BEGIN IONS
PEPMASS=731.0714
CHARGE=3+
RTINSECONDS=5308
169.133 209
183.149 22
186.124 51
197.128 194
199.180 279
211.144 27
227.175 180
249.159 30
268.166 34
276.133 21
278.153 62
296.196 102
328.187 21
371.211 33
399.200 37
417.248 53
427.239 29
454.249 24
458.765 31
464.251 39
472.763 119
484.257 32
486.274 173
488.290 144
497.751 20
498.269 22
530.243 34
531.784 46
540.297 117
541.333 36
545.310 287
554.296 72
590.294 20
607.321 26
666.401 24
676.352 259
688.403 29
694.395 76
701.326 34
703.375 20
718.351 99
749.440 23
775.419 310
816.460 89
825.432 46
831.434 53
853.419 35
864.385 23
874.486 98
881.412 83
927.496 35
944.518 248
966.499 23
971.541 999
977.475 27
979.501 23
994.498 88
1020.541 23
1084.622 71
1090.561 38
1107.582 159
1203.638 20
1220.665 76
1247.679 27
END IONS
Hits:
  ILGKEFQQYLPVVMGPLMK	99%
Chemical formula: C103H167N23O25S2; Theoretical neutral mass: 2190.1945 Da; Mass error: -1.0 ppm; Share of listed intensity explained: 79%; Backbone bonds with an ion: 13 of 18; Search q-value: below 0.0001; Source protein: Importin-5 (IPO5, O00410); Residues: 614-632; Taxon: Homo sapiens; Measured neutral mass: 2190.192 Da; Order not fixed by the main ion series: G3-E5, P16-L17, M18-K19
Assigned peaks: 169.133 (int(PV-CO)), 183.149 (int(LP-CO)), 186.124 (int(GK)), 197.128 (int(PV)), 199.180 (a2), 211.144 (int(LP)), 227.175 (b2), 268.166 (int(GPL)), 276.133 (int(FQ)), 278.153 (y2), 296.196 (int(PVV)), 427.239 (int(PVVM)), 464.251 (b8-NH3++), 472.763 (b8++), 484.257 (int(PVVMG)), 486.274 (y9++), 488.290 (y4), 541.333 (b5), 545.310 (y5), 554.296 (b9++), 676.352 (y6), 688.403 (b6), 775.419 (y7), 816.460 (b7), 874.486 (y8), 927.496 (b8-NH3), 944.518 (b8), 971.541 (y9), 1084.622 (y10), 1090.561 (b9-NH3), 1107.582 (b9), 1203.638 (b10-NH3), 1220.665 (b10), 1247.679 (y11)

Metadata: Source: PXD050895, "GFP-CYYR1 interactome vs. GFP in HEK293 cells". Source species: Homo sapiens. The sample: strain: HEK293; material: cell lysate; extract: GFP-Trap affinity pull-down. The sample was digested using trypsin. Acquired on Q Exactive HF-X with HCD.